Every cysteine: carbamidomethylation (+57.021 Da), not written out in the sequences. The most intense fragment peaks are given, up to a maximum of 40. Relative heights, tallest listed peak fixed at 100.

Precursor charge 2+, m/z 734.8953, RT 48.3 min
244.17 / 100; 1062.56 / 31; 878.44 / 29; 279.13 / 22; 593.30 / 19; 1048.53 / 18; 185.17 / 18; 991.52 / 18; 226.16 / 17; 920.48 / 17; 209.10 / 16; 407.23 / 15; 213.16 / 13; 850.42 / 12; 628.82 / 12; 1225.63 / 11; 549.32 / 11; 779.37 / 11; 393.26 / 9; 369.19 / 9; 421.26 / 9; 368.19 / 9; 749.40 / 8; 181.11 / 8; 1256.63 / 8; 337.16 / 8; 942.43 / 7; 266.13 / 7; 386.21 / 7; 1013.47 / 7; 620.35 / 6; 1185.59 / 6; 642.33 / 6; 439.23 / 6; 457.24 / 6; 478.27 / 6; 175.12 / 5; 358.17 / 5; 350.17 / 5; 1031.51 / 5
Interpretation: IVAHQAEEIAYPK
Probability: 99%
Other candidates: none
Molecular formula: C67H105N17O20; Explained intensity: 78%; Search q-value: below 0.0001; Observed mass: 1467.776 Da
Identified fragments: internal AH-28 181.11; a2 185.17; internal AH 209.10; b2 213.16; y2-18 226.16; y2 244.17; internal HQ 266.13; internal AHQ 337.16; a4 393.26; y3 407.23; b4 421.26; y4 478.27; b5 549.32; y10^2+ 593.30; b6 620.35; y11^2+ 628.82; b7 749.40; b8 878.44; y8 920.48; b9 991.52; y9-17 1031.51; y9 1048.53; b10 1062.56; y10 1185.59; b11 1225.63; y11 1256.63

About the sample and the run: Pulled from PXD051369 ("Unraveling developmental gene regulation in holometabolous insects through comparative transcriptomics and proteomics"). The sample originates from Bombyx mori. Digest: trypsin. Spectra from Orbitrap Exploris 480, fragmentation method HCD.